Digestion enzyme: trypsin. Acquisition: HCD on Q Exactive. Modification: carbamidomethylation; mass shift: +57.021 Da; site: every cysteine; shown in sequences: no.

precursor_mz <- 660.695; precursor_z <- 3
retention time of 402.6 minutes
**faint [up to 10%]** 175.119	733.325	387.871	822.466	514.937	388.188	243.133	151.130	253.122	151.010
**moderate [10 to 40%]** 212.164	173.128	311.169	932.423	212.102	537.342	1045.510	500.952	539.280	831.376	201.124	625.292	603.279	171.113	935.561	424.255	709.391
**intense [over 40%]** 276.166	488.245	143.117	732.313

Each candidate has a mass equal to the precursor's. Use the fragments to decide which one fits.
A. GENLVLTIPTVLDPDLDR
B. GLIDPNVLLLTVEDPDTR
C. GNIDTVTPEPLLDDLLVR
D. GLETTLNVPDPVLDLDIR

Candidate B: GLIDPNVLLLTVEDPDTR.

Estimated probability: 0.99
Explained peaks: {"a2": 143.117, "b2": 171.113, "internal TV-CO": 173.128, "y1": 175.119, "internal TV": 201.124, "internal PN": 212.102, "y2": 276.166, "internal PNV": 311.169, "internal PNVL": 424.255, "y4": 488.245, "internal PNVLL": 537.342, "y5": 603.279, "b7": 709.391, "y6": 732.313, "b8": 822.466, "y7": 831.376, "y8": 932.423, "b9": 935.561, "y9": 1045.510}